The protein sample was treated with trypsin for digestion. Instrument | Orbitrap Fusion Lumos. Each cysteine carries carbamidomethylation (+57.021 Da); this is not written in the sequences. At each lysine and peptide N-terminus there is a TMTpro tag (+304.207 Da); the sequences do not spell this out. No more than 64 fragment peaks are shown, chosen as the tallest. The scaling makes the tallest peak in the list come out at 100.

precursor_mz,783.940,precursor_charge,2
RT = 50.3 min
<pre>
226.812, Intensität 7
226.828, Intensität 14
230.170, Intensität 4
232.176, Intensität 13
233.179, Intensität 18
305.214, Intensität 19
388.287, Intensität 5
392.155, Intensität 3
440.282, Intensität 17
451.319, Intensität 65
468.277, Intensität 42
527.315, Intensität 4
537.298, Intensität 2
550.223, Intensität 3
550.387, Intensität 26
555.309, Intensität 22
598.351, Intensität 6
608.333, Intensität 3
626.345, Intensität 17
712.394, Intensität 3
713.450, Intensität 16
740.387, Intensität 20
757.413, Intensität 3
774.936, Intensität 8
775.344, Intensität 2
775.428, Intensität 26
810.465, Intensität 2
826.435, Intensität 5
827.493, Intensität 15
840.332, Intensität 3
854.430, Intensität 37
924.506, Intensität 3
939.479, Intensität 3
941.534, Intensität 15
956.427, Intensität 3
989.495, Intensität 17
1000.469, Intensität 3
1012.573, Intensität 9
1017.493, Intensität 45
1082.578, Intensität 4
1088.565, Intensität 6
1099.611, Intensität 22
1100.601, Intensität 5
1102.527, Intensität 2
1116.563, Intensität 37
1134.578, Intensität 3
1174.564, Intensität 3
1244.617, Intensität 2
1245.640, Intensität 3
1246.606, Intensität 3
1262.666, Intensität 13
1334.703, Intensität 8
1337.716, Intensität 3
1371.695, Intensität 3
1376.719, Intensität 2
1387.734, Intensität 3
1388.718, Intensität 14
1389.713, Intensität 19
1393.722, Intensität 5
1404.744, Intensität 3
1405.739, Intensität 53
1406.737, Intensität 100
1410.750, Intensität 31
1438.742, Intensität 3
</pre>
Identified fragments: 451.319 (y1) | 550.387 (y2) | 713.450 (y3) | 827.493 (y4) | 941.534 (y5) | 1012.573 (y6) | 1099.611 (y7) | 468.277 (b1) | 555.309 (b2) | 626.345 (b3) | 740.387 (b4) | 854.430 (b5) | 1017.493 (b6) | 1116.563 (b7) | 810.465 (y4-NH3) | 924.506 (y5-NH3) | 1082.578 (y7-NH3) | 537.298 (b2-H2O) | 608.333 (b3-H2O) | 1000.469 (b6-NH3) | 440.282 (a1) | 527.315 (a2) | 598.351 (a3) | 712.394 (a4) | 826.435 (a5) | 989.495 (a6) | 1088.565 (a7) | 774.936 (precursor-H2O++) | 775.428 (precursor-NH3++) | 392.155 (internal NNY) | 305.214 (whole tag)
Possible sequences: {"YSANNYVK": "99%"}
Mods: only the fixed ones; Molecular formula: C59[13C]14H113N13[15N]4O20; Monoisotopic mass: 1565.8699 Da; Intensity explained: 59%; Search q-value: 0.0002; Residues whose order the peaks leave open: none